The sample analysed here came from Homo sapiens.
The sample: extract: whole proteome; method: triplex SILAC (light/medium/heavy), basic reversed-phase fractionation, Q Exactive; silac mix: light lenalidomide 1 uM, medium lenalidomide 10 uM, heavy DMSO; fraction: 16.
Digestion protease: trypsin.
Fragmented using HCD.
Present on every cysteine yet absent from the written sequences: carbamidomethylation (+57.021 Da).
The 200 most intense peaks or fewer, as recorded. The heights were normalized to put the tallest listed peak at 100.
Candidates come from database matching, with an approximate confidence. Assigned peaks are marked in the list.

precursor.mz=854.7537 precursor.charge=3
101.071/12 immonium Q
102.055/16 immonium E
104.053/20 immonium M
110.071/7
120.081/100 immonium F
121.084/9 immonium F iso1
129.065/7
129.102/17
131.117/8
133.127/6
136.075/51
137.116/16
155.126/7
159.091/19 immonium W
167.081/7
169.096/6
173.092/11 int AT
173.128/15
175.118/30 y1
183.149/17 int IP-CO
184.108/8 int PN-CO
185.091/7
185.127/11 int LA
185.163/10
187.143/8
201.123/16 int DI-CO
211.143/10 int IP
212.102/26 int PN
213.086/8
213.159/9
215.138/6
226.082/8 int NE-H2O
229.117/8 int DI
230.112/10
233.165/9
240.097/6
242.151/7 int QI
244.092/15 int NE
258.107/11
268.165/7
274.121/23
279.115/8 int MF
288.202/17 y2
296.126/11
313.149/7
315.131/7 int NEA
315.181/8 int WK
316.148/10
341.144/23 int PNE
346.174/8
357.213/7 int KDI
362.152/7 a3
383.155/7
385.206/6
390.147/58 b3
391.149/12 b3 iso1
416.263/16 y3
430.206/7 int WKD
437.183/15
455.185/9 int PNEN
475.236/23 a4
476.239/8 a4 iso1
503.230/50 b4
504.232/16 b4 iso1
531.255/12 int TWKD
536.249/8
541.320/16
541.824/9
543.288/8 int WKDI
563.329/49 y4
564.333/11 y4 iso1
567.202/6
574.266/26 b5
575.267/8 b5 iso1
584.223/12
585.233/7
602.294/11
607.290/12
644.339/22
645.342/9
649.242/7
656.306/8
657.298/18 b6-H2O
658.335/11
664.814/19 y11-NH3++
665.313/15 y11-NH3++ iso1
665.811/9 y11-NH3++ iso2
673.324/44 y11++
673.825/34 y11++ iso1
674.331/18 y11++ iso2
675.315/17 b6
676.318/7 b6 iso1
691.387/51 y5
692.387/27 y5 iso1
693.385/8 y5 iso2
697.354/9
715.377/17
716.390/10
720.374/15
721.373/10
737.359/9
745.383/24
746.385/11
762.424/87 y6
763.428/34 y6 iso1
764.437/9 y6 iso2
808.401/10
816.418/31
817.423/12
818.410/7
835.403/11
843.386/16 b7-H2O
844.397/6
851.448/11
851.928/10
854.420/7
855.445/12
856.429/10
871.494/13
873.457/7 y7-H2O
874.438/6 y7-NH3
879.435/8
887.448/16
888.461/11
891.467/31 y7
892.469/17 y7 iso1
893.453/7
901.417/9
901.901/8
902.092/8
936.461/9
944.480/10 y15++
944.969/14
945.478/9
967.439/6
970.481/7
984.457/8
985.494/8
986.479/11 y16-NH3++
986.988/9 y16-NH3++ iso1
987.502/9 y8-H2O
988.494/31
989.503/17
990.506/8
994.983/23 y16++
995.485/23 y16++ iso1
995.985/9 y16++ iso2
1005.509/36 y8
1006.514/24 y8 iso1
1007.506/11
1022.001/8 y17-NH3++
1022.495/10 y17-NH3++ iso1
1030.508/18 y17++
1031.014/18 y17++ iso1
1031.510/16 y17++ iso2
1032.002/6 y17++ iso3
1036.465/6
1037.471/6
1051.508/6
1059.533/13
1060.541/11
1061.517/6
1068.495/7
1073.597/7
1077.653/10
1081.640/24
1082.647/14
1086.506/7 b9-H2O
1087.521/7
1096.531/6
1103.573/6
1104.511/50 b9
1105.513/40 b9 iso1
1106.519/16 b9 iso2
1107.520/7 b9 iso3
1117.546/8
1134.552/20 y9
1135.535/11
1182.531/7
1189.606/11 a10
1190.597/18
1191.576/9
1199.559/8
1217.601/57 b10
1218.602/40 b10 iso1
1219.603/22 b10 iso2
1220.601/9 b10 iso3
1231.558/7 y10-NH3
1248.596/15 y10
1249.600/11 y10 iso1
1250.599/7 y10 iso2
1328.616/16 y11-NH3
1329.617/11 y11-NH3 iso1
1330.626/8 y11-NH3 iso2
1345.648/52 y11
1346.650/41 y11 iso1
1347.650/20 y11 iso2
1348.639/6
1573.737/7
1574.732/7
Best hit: (-17.03)-QMFLATWKDIPNENEAQFQIR
Chance of being right: 0.99
Mods: cyclisation to pyroglutamate on the N-terminus
Precursor error: +0.8 ppm
Matched intensity: 63%
Source protein: AP-1 complex subunit beta-1 (AP1B1, Q10567)
Observed mass: 2561.239 Da
Order not fixed by the main ion series: Q1-F3, W7-D9